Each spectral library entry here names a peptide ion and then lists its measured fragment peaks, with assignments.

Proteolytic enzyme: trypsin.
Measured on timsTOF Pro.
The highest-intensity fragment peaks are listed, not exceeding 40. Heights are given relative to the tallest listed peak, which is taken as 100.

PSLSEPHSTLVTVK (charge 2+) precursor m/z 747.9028
[246.179,6] <y2>
[280.159,10] <b3-H2O>
[347.223,14] <y3>
[365.139,11]
[367.190,7] <b4-H2O>
[385.204,15] <b4>
[423.193,5] <int. PHST>
[446.292,10] <y4>
[468.240,9]
[486.249,19] <a5>
[491.283,9] <y9++>
[496.233,42] <b5-H2O>
[514.243,65] <b5>
[525.254,6] <b10++>
[574.794,8] <b11++>
[590.809,5] <y11-NH3++>
[599.321,9] <y11++>
[599.827,15]
[616.310,24] <b12-H2O++>
[625.823,9]
[635.344,19] <int. PHSTLV>
[655.860,25] <y12++>
[656.872,12]
[665.847,6] <b13-H2O++>
[666.348,7] <b13-H2O++ isotope>
[699.377,25] <y13++>
[704.871,7]
[729.891,5]
[736.393,7]
[738.899,34] <p-H2O++>
[817.449,10]
[884.511,17] <y8>
[936.419,9]
[981.560,100] <y9>
[1110.610,17] <y10>
[1148.585,12] <b11>
[1149.581,13] <b11 isotope>
[1197.631,11] <y11>
[1199.640,6]
[1249.625,6] <b12>
Match confidence: 0.99

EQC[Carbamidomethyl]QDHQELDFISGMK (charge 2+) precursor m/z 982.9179
[335.169,6] <y3>
[390.096,6]
[417.147,6] <int. QC[Carbamidomethyl]Q>
[422.200,8] <y4>
[532.187,6]
[558.274,6]
[623.267,9]
[661.216,9] <b5>
[682.356,18] <y6>
[685.356,10]
[780.265,9] <b6-H2O>
[797.379,7] <y7>
[798.378,7]
[818.865,6]
[849.799,6]
[854.362,14] <y14++>
[910.381,12]
[910.461,7] <y8>
[916.775,7]
[919.366,6]
[926.335,14] <b7>
[938.433,8]
[954.401,6]
[964.902,7]
[965.405,14]
[973.911,100] <p-H2O++>
[975.901,9]
[985.370,16]
[985.714,6]
[985.733,6]
[985.894,6]
[986.553,6]
[988.311,6]
[990.184,7]
[1037.368,7] <b8-H2O>
[1055.367,12] <b8>
[1168.557,8]
[1283.473,10] <b10>
[1284.476,13] <b10 isotope>
[1288.127,6]
Match confidence: 0.99

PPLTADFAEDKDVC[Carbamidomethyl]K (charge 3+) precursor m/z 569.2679
[235.073,24]
[307.142,49] <y2>
[346.168,26]
[398.139,25]
[441.718,27]
[452.233,28]
[470.180,23]
[473.711,32] <y8-H2O++>
[480.694,26]
[481.243,33]
[504.294,26]
[532.232,26]
[534.191,36]
[538.662,41]
[542.158,31]
[547.733,26] <y9-NH3++>
[557.253,28]
[560.247,30]
[579.895,31]
[595.305,100] <b6>
[602.280,50]
[619.253,29]
[649.329,37] <y5>
[650.794,26]
[650.809,63] <b12++>
[669.243,23]
[683.281,25]
[691.117,29]
[699.804,28] <y12++>
[700.310,39] <y12++ isotope>
[700.830,32]
[730.266,26]
[757.373,27]
[764.359,44] <y6>
[805.364,39]
[875.379,37] <y7-H2O>
[892.413,24]
[893.395,46] <y7>
[907.338,25]
[964.426,45] <y8>
Match confidence: 0.99